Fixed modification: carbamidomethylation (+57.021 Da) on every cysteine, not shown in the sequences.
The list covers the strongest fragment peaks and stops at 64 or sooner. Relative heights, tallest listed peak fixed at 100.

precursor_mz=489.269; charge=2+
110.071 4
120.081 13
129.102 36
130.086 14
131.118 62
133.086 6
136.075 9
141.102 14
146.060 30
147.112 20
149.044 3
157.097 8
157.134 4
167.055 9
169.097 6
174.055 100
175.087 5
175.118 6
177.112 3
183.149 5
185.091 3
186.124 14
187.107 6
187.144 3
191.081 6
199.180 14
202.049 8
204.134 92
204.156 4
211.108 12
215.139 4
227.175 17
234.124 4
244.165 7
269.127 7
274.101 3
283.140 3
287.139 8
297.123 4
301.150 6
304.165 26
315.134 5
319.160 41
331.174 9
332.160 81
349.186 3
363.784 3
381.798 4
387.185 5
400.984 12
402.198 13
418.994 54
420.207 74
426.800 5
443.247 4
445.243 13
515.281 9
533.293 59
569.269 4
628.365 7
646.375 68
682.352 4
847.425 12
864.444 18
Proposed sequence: LW(+31.99)ILTDGK (good)
Molecular formula: C45H72N10O14
Calculated mass: 976.5229 Da
Backbone bonds with an ion: 7 of 7
Neutral mass: 976.523 Da
Stretches of unproven order: none
Fragment assignments:
204.134	y(2)
332.160	b(2)
420.207	y(4)
646.375	y(6)
533.293	y(5)
319.160	y(3)
129.102	y(1)-H2O
304.165	a(2)
147.112	y(1)
864.444	y(7)
227.175	internal IL
199.180	internal IL-CO
130.086	y(1)-NH3
186.124	y(2)-H2O
402.198	y(4)-H2O
445.243	b(3)
847.425	y(7)-NH3
515.281	y(5)-H2O
628.365	y(6)-H2O
301.150	y(3)-H2O
187.107	y(2)-NH3
387.185	internal LTDG
443.247	internal ILTD
215.139	internal LT
187.144	internal LT-CO
274.101	internal TDG

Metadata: Protein digestion was performed with trypsin. Instrument and fragmentation method: Q Exactive, HCD.